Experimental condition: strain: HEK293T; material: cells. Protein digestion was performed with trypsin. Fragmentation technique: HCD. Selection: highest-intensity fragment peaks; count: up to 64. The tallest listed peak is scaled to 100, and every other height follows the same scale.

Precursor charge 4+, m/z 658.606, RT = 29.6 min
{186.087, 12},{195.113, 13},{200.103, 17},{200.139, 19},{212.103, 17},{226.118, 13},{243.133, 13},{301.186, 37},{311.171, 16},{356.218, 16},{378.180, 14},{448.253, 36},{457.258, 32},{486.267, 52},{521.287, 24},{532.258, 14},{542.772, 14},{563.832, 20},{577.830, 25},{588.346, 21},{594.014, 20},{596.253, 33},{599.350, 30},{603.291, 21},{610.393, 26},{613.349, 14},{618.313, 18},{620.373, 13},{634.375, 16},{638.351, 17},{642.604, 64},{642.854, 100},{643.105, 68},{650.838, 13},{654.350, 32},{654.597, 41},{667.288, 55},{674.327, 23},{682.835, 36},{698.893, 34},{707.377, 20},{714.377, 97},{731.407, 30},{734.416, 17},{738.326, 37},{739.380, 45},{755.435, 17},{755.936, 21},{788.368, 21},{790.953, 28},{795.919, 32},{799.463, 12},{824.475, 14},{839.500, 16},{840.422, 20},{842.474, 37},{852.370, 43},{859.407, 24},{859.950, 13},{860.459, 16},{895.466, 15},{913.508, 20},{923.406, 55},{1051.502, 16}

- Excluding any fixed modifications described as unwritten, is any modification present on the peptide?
  Yes. Modification entry: oxidation on M21 and carbamidomethylation on C22.

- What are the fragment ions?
    378.180 y3
  596.253 y5
  667.288 y6
  738.326 y7
  852.370 y8
  923.406 y9
  1051.502 y10
  618.313 y12 2+
  682.835 y13 2+
  739.380 y14 2+
  795.919 y15 2+
  859.950 y16 2+
  895.466 y17 2+
  486.267 b4
  599.350 b5
  714.377 b6
  842.474 b7
  913.508 b8
  457.258 b8 2+
  521.287 b9 2+
  577.830 b10 2+
  634.375 b11 2+
  698.893 b12 2+
  755.435 b13 2+
  790.953 b14 2+
  594.014 b16 3+
  200.139 y2-H2O
  532.258 y5-CH4SO
  603.291 y6-CH4SO
  788.368 y8-CH4SO
  859.407 y9-CH4SO
  650.838 y13-CH4SO 2+
  674.327 y13-NH3 2+
  707.377 y14-CH4SO 2+
  448.253 b8-H2O 2+
  642.604 precursor-CH4SO 4+
  654.350 precursor-NH3 4+
  186.087 internal-AN
  200.103 internal-AQ
  243.133 internal-LE
  356.218 internal-LLE
  642.854 precursor-CH4SO 4+ iso1
  643.105 precursor-CH4SO 4+ iso2
  654.597 precursor-NH3 4+ iso1
  755.936 b13 2+ iso1
  860.459 y16 2+ iso1

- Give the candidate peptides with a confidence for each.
  RLTDLDKAQLLEIAKANAAAM(ox)C(cam)AK (0.99)

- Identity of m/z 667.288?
  m/z 667.288 is due to y6, that is, the last 6 residues (AAMCAK), charge 1+.

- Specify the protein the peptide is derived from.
  Protein SON (SON, P18583), residues 2049 to 2072.

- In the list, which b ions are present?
  b4, b5, b6, b7, b8, b9, b10, b11, b12, b13, b14 and b16.

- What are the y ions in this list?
  y3, y5, y6, y7, y8, y9, y10, y12, y13, y14, y15, y16 and y17.